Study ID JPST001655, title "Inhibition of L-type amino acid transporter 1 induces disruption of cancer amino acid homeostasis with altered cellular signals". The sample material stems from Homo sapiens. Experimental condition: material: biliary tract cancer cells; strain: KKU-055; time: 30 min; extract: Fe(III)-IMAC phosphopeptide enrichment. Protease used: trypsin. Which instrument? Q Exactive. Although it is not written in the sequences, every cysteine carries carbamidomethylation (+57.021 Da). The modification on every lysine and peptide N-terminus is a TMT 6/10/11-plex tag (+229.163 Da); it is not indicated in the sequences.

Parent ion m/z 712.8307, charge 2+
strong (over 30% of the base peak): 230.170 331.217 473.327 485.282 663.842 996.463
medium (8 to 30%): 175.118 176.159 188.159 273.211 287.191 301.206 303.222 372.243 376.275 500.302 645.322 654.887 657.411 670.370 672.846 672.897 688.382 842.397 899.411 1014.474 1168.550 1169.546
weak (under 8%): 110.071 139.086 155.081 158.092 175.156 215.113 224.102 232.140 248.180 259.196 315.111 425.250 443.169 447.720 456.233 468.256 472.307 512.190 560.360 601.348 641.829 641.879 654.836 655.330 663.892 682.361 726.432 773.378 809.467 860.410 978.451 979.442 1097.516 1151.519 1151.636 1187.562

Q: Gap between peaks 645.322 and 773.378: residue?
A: The gap amounts to 128.056; the matching residue is glutamine (Q) at residue mass 128.059.

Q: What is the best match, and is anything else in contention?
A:
* TPGCQS[Phospho]PGVGR [0.99]

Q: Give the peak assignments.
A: 158.092 = y_1-NH3; 175.118 = y_1; 215.113 = y_2-NH3; 230.170 = tag ion; 232.140 = y_2; 303.222 = a_1; 315.111 = internal-PGC; 331.217 = b_1; 443.169 = internal-PGCQ; 468.256 = y_5-NH3; 485.282 = y_5; 645.322 = b_4; 663.842 = precursor-H3PO4^2; 682.361 = y_7-H3PO4; 773.378 = b_5; 842.397 = b_6-H3PO4; 899.411 = y_9-H3PO4

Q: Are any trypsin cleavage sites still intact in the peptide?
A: None.

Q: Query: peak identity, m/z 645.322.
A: That peak, m/z 645.322, is b_4: the first 4 residues (TPGC), charge 1+.